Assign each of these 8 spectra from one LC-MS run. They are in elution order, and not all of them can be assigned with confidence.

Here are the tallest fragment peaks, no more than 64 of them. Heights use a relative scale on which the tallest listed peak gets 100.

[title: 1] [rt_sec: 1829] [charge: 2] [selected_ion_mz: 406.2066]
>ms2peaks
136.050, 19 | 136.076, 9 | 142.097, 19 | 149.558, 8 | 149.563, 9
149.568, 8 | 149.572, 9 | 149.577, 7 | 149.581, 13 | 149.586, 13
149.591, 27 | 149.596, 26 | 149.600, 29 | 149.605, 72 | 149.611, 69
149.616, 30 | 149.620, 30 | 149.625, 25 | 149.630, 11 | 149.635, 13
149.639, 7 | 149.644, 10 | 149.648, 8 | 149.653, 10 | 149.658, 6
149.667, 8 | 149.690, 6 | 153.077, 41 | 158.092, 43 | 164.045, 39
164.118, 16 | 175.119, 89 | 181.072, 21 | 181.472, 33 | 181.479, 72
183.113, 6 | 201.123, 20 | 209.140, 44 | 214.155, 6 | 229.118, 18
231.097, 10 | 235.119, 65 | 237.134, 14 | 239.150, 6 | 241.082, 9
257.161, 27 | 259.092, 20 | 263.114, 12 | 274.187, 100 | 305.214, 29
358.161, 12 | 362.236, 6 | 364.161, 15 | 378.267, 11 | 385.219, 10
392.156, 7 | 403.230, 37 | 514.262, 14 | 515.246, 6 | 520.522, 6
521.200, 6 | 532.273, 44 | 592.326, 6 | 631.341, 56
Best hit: no reliable match

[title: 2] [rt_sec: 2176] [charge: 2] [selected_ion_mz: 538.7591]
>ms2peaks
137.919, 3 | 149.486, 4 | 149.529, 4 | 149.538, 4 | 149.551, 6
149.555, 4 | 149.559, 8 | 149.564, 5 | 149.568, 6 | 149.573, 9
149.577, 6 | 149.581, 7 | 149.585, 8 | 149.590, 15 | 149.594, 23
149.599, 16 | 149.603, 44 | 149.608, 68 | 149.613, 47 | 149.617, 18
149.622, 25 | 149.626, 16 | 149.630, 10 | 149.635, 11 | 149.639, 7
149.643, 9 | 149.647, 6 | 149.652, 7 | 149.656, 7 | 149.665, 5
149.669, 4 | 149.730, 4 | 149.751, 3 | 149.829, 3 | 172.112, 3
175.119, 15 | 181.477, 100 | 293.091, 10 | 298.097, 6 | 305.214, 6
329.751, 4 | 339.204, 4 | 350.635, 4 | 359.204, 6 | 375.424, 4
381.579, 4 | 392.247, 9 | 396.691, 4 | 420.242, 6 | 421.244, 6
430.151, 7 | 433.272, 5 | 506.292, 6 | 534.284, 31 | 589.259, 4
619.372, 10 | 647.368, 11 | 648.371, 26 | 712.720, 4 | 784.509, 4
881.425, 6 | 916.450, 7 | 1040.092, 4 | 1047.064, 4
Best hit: not identified

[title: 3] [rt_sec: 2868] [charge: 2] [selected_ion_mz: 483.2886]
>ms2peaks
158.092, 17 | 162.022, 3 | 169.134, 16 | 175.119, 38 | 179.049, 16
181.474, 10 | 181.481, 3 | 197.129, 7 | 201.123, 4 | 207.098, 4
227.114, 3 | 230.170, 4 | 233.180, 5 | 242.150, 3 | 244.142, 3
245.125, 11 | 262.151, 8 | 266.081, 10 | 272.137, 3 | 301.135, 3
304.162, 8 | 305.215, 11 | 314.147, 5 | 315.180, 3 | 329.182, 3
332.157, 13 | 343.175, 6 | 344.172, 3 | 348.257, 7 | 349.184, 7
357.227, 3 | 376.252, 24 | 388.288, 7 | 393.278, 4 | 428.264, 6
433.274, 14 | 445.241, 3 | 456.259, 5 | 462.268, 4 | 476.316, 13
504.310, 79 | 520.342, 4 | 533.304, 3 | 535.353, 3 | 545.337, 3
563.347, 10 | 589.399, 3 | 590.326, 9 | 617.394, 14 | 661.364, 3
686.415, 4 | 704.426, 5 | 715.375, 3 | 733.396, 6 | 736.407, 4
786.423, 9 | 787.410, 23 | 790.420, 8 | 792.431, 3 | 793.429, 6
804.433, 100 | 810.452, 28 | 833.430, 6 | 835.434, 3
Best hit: (tmtpro)-AGAISSR [95%]
Modifications: a TMTpro tag on the N-terminus | Monoisotopic mass: 964.5626 Da | Precursor mass error: +0.0 ppm | Share of listed intensity explained: 45%
Annotated peaks: y1+ at 175.119; y2+ at 262.151; y3+ at 349.184; y4+ at 462.268; y5+ at 533.304; y6+ at 590.326; b1+ at 376.252; b2+ at 433.274; b3+ at 504.310; b4+ at 617.394; b5+ at 704.426; y1-NH3+ at 158.092; y2-H2O+ at 244.142; y2-NH3+ at 245.125; y3-NH3+ at 332.157; y4-NH3+ at 445.241; b5-H2O+ at 686.415; a1+ at 348.257; a3+ at 476.316; a4+ at 589.399; internal-IS at 201.123; internal-GAI at 242.150; internal-GAIS at 329.182; whole tag at 305.215

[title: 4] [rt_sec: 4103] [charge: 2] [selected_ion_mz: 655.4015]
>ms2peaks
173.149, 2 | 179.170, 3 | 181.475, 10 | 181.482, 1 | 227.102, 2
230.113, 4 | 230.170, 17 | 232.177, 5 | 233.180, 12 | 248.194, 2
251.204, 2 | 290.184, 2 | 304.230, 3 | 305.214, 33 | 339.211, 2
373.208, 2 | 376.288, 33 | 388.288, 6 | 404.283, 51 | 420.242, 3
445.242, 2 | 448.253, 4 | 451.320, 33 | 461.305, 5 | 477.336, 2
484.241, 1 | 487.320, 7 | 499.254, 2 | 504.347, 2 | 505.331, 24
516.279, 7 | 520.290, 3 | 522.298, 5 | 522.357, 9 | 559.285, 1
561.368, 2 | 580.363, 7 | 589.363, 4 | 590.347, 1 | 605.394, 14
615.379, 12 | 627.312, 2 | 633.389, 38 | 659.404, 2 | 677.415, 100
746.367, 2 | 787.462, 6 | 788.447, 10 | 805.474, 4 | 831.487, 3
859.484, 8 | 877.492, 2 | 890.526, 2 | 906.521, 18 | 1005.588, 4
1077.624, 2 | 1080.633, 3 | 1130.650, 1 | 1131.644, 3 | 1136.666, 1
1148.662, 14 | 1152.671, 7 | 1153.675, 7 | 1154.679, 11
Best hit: (tmtpro)-ISGAPEK(tmtpro) [40%]; or another sequence or form [60%]
Annotated peaks: y1+ at 451.320; y2+ at 580.363; y3+ at 677.415; y5+ at 805.474; b2+ at 505.331; b4+ at 633.389; b6+ at 859.484; y3-H2O+ at 659.404; y5-H2O+ at 787.462; y5-NH3+ at 788.447; b2-H2O+ at 487.320; b4-H2O+ at 615.379; a2+ at 477.336; a4+ at 605.394; a6+ at 831.487; internal-PE at 227.102; whole tag at 305.214

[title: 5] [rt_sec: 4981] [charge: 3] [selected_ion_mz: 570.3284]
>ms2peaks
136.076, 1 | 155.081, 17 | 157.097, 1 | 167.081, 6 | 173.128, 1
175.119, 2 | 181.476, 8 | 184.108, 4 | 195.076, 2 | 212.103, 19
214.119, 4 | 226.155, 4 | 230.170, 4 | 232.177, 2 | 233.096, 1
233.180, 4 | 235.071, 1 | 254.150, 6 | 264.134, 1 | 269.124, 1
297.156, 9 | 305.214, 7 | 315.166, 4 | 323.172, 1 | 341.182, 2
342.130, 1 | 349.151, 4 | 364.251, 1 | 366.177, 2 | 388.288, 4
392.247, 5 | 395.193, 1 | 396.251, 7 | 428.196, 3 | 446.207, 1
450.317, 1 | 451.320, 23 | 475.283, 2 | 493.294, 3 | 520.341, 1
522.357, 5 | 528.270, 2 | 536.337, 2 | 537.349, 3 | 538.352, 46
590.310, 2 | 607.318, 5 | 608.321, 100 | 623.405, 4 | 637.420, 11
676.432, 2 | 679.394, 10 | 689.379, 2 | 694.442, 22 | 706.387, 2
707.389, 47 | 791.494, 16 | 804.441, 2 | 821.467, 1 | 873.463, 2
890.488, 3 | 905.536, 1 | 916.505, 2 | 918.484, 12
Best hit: unassigned

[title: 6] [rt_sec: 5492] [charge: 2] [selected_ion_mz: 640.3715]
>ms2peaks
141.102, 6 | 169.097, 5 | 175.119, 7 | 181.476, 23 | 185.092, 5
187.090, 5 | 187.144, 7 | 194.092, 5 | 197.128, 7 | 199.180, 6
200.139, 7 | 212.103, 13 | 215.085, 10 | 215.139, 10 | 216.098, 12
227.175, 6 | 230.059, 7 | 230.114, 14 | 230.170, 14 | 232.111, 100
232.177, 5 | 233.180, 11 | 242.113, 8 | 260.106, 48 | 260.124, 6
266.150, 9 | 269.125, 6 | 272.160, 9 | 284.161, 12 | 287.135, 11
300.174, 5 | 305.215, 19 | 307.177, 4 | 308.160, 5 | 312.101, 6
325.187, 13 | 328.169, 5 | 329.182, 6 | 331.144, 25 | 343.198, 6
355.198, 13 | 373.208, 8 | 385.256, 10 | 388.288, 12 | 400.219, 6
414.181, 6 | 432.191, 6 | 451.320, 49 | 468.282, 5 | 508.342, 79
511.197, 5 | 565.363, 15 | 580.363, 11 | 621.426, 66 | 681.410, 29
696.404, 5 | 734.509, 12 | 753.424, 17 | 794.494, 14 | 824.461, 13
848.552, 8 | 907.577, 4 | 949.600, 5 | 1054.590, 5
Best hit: unidentified

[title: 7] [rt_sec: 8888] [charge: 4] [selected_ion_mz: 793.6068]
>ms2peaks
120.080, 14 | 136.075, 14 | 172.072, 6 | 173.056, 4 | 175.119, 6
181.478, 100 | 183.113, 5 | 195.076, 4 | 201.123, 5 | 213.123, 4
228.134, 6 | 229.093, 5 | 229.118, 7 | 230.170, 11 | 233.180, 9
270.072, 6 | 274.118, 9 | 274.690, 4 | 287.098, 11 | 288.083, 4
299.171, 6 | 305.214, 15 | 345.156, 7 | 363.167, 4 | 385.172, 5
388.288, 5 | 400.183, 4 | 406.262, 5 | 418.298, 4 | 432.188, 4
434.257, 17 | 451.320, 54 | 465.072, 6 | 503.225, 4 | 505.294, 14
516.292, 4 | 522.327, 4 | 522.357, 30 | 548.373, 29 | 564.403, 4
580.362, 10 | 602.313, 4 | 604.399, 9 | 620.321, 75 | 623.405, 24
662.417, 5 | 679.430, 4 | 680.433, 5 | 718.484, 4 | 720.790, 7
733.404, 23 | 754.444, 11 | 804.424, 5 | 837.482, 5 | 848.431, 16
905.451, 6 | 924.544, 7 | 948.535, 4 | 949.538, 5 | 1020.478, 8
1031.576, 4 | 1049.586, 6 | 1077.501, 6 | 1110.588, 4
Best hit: unassigned

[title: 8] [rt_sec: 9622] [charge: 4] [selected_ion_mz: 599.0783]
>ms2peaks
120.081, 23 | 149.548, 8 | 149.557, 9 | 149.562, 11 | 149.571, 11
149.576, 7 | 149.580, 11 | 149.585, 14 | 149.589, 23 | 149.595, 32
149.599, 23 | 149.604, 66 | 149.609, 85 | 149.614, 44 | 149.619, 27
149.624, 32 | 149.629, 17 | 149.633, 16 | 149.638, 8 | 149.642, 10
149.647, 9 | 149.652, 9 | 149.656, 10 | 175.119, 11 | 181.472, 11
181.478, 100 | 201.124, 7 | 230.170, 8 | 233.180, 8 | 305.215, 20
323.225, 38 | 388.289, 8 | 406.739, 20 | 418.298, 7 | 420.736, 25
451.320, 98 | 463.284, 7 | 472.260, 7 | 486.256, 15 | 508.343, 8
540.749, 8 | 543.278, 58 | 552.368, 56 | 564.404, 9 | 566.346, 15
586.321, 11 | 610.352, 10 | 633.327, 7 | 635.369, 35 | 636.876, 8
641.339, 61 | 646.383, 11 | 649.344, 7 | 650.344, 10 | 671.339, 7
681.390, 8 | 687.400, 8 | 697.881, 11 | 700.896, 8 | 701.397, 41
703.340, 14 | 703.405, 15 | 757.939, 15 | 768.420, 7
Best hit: unassigned

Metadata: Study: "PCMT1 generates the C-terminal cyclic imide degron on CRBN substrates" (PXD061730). Organisms in this study: Homo sapiens and Mus musculus. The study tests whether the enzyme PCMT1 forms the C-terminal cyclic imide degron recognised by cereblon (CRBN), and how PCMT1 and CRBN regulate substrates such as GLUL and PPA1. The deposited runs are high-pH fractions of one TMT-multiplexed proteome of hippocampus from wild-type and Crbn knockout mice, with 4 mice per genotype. Cleaved with trypsin. For these measurements the instrument was Orbitrap Eclipse and fragmentation was done by HCD.